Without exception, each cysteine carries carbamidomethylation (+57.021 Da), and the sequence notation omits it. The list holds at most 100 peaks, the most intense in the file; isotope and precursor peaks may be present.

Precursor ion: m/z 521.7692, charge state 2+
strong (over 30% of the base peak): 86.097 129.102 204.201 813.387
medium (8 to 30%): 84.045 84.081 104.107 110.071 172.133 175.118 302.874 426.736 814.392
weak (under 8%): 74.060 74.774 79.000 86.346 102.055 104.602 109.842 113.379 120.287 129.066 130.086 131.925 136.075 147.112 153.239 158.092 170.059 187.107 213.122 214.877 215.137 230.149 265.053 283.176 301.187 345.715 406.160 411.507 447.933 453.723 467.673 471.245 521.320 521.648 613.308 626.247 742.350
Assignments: 175.118 is y1; 613.308 is y4; 742.350 is y5; 813.387 is y6; 471.245 is y7^2+; 230.149 is b2; 301.187 is b3; 158.092 is y1-NH3; 213.122 is b2-NH3; 283.176 is b3-H2O; 74.060 is a1; 84.045 is imm E-H2O; 84.081 is imm K-NH3; 102.055 is imm E; 136.075 is imm Y; 814.392 is y6 iso1
Leading candidate: TKAEQFYR (0.99)
Chemical formula: C47H71N13O14
Calculated mass: 1041.5243 Da
Mass error: -0.5 ppm
Share of listed intensity explained: 30%
Backbone bonds with an ion: 5 of 7
Protein: 2-oxoglutarate dehydrogenase-like, mitochondrial (Ogdhl, E9Q7L0)
Protein positions: 394-401
Measured neutral mass: 1041.524 Da
Residues the ladder does not order: Q5-Y7

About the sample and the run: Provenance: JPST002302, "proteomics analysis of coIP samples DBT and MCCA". This sample is of Mus musculus origin. The protease used was trypsin. Recorded with HCD fragmentation (instrument: Q Exactive).